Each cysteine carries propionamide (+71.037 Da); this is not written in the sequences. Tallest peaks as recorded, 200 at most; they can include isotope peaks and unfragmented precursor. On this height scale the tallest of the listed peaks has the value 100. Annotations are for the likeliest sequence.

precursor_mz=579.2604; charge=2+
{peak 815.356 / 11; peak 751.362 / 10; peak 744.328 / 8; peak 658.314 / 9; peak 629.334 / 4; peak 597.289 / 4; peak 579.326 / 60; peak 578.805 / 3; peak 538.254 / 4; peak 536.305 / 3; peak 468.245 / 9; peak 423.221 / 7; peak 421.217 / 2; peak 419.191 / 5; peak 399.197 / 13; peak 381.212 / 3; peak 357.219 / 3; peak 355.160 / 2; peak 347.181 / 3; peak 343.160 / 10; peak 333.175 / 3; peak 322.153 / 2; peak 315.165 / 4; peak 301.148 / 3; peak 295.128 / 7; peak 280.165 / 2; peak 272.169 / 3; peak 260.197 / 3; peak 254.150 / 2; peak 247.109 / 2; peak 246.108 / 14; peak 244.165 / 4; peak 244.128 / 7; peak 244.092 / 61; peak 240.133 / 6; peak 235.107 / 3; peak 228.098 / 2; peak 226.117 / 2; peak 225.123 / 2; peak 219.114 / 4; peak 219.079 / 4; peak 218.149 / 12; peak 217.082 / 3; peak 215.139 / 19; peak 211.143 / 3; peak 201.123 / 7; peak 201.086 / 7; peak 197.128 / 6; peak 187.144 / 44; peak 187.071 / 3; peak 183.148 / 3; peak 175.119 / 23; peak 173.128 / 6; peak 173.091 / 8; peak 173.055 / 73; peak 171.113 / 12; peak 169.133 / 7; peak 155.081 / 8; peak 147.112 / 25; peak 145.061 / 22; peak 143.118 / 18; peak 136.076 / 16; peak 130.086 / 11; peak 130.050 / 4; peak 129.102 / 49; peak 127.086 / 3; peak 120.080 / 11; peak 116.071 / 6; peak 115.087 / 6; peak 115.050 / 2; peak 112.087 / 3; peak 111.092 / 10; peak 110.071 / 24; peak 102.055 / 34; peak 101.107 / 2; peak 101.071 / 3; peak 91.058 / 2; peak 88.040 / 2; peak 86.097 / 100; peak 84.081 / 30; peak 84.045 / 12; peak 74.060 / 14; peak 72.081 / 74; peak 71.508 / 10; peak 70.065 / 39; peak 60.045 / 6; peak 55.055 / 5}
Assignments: y1 = 147.112 | y2 = 218.149 | y3 = 381.212 | y4 = 468.245 | y5 = 597.289 | y6 = 744.328 | y7 = 815.356 | b1 = 173.055 | b2 = 244.092 | b3 = 343.160 | y1-18 = 129.102 | y1-17 = 130.086 | y2-17 = 201.123 | y7-64 = 751.362 | a1 = 145.061 | a3 = 315.165 | imm S = 60.045 | imm V = 72.081 | imm E-18 = 84.045 | imm K-17 = 84.081 | imm K = 101.107 | imm E = 102.055 | imm Y = 136.076
Candidate peptides:
- (+43.01)-EAVAM(+15.99)ESYAK, 90%
Modifications: carbamylation on the N-terminus and oxidation on M5
Elemental formula: C48H76N12O19S
Calculated monoisotopic mass: 1156.5070 Da
Precursor error: -0.7 ppm
Explained intensity: 45%
Bonds covered: 9 of 9
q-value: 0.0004
Taxon: Homo sapiens
Measured neutral mass: 1156.506 Da

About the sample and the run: The sample comes from Homo sapiens. Experimental condition: strain: SH-SY5Y; material: cell lysate tryptic digest (pooled, untreated cells); treatment: tyrosinase conversion; dose: tyrosinase:peptide 1:1. Proteolytic enzyme: trypsin. Mass spectrometer: Q Exactive.